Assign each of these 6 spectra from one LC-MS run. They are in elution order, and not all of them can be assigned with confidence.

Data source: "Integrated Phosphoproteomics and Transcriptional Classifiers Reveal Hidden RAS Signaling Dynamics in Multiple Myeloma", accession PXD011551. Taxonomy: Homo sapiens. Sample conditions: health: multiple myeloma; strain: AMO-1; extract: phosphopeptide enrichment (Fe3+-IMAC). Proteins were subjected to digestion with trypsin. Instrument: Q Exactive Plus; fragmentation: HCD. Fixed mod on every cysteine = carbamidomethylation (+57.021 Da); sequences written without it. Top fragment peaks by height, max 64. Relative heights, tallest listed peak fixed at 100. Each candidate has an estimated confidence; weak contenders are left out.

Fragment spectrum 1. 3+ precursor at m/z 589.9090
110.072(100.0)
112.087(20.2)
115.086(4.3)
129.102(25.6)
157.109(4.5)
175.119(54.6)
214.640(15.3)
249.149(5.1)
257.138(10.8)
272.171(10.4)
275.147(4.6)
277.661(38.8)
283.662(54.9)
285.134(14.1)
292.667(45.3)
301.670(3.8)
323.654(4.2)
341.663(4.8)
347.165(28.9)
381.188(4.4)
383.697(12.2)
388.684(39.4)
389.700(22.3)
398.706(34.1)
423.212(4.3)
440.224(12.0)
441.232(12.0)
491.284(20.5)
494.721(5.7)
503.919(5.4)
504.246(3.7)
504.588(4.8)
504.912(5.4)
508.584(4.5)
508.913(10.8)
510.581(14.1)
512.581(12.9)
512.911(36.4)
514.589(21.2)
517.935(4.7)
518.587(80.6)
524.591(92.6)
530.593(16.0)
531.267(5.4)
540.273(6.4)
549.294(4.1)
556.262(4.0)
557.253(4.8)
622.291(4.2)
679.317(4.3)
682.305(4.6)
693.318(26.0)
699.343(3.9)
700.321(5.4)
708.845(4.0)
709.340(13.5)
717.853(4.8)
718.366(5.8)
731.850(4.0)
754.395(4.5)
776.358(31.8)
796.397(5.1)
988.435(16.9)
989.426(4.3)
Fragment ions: imm H 110.072, imm R-NH3 112.087, y1-H2O 157.109, y1 175.119, y3^2+ 214.640, y4-H3PO4^2+ 249.149, a2 257.138, b2 285.134, y5-H3PO4^2+ 292.667, b5^2+ 347.165, b6-H3PO4^2+ 388.684, y7-H3PO4^2+ 398.706, b3 441.232, b8-H3PO4^2+ 494.721, internal FRHD 556.262, parent-H3PO4^3+ 557.253, y5 682.305, b5 693.318, y6-H3PO4 699.343, b6-H3PO4 776.358, y7-H3PO4 796.397, b8-H3PO4 988.435
Assignment: HFRHDT[+79.9663]PDSS[+79.9663]PRR
Confidence: 90%
Next best: HFRHDT[+79.9663]PDS[+79.9663]SPRR, 10%
Same sequence; the site is what is uncertain.
Calculated mass: 1766.7039 Da
Matched intensity: 44%
Order taken from the database: H1-F2, H4-D5, T6-D8, S9-S10, P11-R12

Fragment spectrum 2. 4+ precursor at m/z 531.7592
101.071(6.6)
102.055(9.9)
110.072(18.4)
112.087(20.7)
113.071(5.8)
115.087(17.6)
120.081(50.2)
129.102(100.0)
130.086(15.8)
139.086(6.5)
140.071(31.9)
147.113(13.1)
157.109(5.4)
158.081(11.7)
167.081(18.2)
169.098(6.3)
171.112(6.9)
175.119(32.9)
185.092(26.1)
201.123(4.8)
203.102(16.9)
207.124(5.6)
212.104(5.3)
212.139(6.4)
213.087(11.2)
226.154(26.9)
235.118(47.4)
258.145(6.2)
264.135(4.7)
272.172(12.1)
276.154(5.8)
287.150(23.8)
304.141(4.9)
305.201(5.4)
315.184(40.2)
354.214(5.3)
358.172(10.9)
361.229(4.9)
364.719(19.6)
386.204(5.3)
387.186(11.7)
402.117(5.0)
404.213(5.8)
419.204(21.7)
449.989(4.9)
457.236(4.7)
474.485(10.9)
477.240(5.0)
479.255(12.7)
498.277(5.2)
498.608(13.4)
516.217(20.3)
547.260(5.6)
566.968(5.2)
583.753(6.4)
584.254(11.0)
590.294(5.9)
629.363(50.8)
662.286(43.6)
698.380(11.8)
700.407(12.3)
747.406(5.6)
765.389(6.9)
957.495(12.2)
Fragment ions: imm Q 101.071, a1 102.055, imm H 110.072, y1-H2O 129.102, y1-NH3 130.086, y1 147.113, a2 203.102, internal PGG 212.104, b2-H2O 213.087, y2-H2O 258.145, y2 276.154, y5^2+ 315.184, internal PKQ 354.214, internal KGGD 358.172, y6^2+ 364.719, y3-H2O 386.204, y3-NH3 387.186, internal PHS[+79.9663] 402.117, y3 404.213, y9^2+ 479.255, y15^3+ 498.277, b11^2+ 584.254, y5 629.363, y14^2+ 698.380, y9 957.495
Assignment: ETPHS[+79.9663]PPGGVKGGDVPKQEK
Confidence: 65%
Next best: ET[+79.9663]PHSPPGGVKGGDVPKQEK, 25%
Same sequence; the site is what is uncertain.

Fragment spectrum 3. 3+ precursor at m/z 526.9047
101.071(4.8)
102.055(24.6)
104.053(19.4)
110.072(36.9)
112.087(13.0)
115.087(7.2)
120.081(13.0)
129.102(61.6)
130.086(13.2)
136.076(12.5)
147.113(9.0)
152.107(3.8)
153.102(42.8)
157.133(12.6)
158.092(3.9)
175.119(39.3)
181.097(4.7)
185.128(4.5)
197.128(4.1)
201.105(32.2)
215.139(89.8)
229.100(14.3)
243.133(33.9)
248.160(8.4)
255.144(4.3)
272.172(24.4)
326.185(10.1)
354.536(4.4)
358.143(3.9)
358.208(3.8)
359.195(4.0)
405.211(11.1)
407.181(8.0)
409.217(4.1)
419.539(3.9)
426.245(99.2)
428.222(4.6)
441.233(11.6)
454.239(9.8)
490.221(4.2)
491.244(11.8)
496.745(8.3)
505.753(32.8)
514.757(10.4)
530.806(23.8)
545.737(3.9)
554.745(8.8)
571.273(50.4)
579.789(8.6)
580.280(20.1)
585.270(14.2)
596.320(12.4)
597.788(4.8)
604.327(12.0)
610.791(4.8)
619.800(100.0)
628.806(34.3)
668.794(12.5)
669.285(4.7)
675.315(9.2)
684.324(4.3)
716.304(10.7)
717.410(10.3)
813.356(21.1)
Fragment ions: imm E 102.055, imm M 104.053, imm R-NH3 112.087, y1-NH3 158.092, y1 175.119, internal PM-CO 201.105, a2 215.139, internal PM 229.100, b2 243.133, y2-NH3 255.144, y2 272.172, y6-H3PO4^2+ 326.185, internal EPM 358.143, y4-NH3 409.217, y4 426.245, y8-H3PO4^2+ 441.233, y8^2+ 490.221, y9-H3PO4^2+ 505.753, y9-H2O^2+ 545.737, y9^2+ 554.745, y10-H3PO4^2+ 571.273, y11-H3PO4^2+ 619.800, y11^2+ 668.794, y12-H3PO4^2+ 684.324
Assignment: LEPMETERS[+79.9663]PGPR
Confidence: 95%
Calculated mass: 1577.6909 Da
Matched intensity: 56%
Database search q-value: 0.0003
Order taken from the database: L1-E2, P3-M4, T6-S9, P10-G11

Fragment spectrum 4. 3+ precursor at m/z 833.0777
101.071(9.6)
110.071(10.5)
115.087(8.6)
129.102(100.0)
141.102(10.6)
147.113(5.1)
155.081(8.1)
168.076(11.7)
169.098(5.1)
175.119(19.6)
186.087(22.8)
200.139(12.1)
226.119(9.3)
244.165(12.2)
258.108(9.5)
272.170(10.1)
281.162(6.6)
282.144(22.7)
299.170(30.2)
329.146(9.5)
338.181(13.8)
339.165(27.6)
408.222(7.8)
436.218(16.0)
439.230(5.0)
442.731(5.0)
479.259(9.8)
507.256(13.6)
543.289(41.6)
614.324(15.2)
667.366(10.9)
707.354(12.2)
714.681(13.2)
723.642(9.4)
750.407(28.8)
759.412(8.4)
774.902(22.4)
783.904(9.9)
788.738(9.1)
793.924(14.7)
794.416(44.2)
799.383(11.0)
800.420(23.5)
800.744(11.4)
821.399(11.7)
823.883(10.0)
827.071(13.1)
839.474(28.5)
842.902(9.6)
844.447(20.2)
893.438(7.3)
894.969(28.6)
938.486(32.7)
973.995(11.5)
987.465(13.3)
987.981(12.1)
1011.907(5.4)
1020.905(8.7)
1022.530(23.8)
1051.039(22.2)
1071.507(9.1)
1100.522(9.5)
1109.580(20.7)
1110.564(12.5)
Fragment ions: a1 101.071, internal PA-CO 141.102, internal GP 155.081, b2-H2O 168.076, internal PA 169.098, y1 175.119, b2 186.087, internal KA 200.139, internal GPA 226.119, b3-H2O 281.162, b3-NH3 282.144, b3 299.170, b4-H2O 338.181, b4-NH3 339.165, b5-NH3 436.218, b6-NH3 507.256, y5 543.289, y6 614.324, y13^2+ 707.354, y15-H3PO4^2+ 750.407, y16-H3PO4^2+ 793.924, parent-H3PO4^3+ 800.420, parent-H2O^3+ 827.071, y8 839.474, y16^2+ 842.902, y17-H3PO4^2+ 844.447, y17^2+ 893.438, y18-H3PO4^2+ 894.969, y19-H3PO4^2+ 938.486, y20-H3PO4^2+ 973.995, y19^2+ 987.465, y21-H3PO4^2+ 1022.530, y22-H3PO4^2+ 1051.039, y21^2+ 1071.507
Assignment: QGLGPASTTSPSPGPRS[+79.9663]PKAPPSSR
Confidence: 50%
Next best: QGLGPASTTSPS[+79.9663]PGPRSPKAPPSSR, 35%; QGLGPASTTS[+79.9663]PSPGPRSPKAPPSSR, 15%
Same sequence; the site is what is uncertain.

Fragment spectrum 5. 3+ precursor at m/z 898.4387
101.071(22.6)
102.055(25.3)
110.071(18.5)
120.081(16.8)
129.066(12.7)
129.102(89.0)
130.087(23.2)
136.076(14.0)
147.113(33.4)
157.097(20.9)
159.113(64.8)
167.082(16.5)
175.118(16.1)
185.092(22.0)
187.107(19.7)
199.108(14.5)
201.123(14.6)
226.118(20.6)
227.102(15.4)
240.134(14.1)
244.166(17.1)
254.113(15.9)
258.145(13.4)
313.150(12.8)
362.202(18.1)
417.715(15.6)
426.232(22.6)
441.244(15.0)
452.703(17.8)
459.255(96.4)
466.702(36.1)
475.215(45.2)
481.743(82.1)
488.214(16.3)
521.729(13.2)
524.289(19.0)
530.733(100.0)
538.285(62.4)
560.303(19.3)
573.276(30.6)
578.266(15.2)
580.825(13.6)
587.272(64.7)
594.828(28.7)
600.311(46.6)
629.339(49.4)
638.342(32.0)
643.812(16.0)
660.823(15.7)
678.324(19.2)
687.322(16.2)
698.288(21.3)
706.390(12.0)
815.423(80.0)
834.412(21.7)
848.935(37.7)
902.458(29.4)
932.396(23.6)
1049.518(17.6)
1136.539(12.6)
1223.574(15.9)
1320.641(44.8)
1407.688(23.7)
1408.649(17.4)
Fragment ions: imm Q 101.071, imm H 110.071, imm F 120.081, y1-H2O 129.102, y1-NH3 130.087, y1 147.113, internal SP-CO 157.097, a2 159.113, internal SP-H2O 167.082, internal SP 185.092, b2 187.107, internal TP 199.108, internal LS 201.123, y2-NH3 258.145, internal PSQ 313.150, y3 362.202, b8-H3PO4^2+ 417.715, y4-H2O 441.244, y4 459.255, b8^2+ 466.702, b9-H3PO4^2+ 481.743, b9-H2O^2+ 521.729, b9^2+ 530.733, b10-H3PO4^2+ 538.285, y5 560.303, b10-H2O^2+ 578.266, b10^2+ 587.272, b11-H3PO4^2+ 594.828, b6-H3PO4 600.311, b12-H3PO4^2+ 638.342, b11^2+ 643.812, y13^2+ 660.823, b12-H2O^2+ 678.324, b12^2+ 687.322, b6 698.288, y8 815.423, b8-H3PO4 834.412, y9 902.458, b8 932.396, y10 1049.518, y11 1136.539, y12 1223.574, y13 1320.641, y14 1407.688
Assignment: SVSTRS[+79.9663]PHQLLSPSSFSPSATPSQK
Confidence: 45%
Next best: SVS[+79.9663]TRSPHQLLSPSSFSPSATPSQK, 30%; SVST[+79.9663]RSPHQLLSPSSFSPSATPSQK, 15%; S[+79.9663]VSTRSPHQLLSPSSFSPSATPSQK, 5%
Same sequence; the site is what is uncertain.

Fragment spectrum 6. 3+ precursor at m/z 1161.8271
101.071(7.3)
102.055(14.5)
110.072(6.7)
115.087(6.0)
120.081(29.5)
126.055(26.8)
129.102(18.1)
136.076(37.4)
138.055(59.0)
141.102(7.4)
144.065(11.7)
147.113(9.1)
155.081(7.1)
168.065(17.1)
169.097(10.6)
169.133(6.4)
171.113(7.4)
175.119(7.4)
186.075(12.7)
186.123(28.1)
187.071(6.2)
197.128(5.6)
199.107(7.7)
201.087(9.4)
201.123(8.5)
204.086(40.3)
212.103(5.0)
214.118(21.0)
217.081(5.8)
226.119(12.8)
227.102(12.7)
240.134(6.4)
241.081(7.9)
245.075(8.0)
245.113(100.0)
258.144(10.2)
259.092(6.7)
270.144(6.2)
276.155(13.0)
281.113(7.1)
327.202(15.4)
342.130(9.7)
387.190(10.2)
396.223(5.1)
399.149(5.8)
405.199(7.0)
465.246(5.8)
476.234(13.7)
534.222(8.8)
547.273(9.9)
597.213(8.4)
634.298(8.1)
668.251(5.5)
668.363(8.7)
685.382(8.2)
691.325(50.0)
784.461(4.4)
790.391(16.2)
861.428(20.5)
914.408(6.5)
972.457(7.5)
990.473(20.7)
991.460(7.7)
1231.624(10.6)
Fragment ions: imm E 102.055, y1-H2O 129.102, imm Y 136.076, y1 147.113, a2 186.123, b2 214.118, y2-H2O 258.144, y2 276.155, b3 327.202, y3-H2O 387.190, b4-H2O 396.223, y3 405.199, y4 476.234, y5 547.273, y6 634.298, b7-NH3 668.363, b7 685.382, y7 691.325, b8 784.461, y8 790.391, y9 861.428, y19-H3PO4^2+ 914.408, y10-H2O 972.457, y10 990.473, y13 1231.624
Assignment: NVLSSLAVYAEDS[+79.9663]EPES[+79.9663]DGEAGIEAVGSAAEEK
Confidence: 70%
Next best: NVLSSLAVY[+79.9663]AEDSEPES[+79.9663]DGEAGIEAVGSAAEEK, 20%; NVLSSLAVY[+79.9663]AEDS[+79.9663]EPESDGEAGIEAVGSAAEEK, 5%
Same sequence; the site is what is uncertain.